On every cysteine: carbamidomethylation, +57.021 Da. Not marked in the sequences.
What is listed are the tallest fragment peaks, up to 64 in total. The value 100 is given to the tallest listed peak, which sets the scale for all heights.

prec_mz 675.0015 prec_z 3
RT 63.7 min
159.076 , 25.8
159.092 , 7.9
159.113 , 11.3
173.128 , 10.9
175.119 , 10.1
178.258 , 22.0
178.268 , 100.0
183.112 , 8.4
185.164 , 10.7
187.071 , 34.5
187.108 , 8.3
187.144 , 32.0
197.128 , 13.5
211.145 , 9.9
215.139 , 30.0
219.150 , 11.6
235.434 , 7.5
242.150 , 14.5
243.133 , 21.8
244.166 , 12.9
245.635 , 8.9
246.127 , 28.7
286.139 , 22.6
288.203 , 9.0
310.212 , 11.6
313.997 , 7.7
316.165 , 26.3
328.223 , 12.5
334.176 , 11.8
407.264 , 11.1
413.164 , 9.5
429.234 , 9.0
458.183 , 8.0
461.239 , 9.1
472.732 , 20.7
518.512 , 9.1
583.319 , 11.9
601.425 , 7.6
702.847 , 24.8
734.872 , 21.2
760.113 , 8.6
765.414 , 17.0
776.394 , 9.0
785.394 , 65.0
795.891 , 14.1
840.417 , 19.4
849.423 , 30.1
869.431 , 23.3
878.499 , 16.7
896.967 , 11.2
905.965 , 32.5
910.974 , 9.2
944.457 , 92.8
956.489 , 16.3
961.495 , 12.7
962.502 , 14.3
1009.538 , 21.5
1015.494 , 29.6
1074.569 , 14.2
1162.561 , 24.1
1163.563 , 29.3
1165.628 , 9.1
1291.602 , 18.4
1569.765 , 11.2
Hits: {"GEVFSVLEFAPSNHSFQK": 0.90}
Formula: C93H135N23O28
Matched intensity: 34%
Bonds covered: 8 of 17
Protein match: (E3-independent) E2 ubiquitin-conjugating enzyme (UBE2O, A0A096NT37)
Matched peaks: [(159.08, "a2+"), (187.07, "b2+"), (286.14, "b3+"), (316.17, "internal-FAP"), (334.18, "internal-VFS"), (429.23, "internal-SVLE"), (461.24, "internal-LEFA"), (472.73, "y8++"), (702.85, "y12++"), (795.89, "y14++"), (869.43, "y15++"), (944.46, "y8+"), (1015.49, "y9+"), (1162.56, "y10+"), (1163.56, "y10+ iso1"), (1291.60, "y11+")]

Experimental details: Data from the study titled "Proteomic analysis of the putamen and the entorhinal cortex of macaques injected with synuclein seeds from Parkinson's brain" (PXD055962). Sample conditions: organism: Papio (baboon). Digested with trypsin. MS instrument: Orbitrap Fusion Lumos | fragmentation: HCD.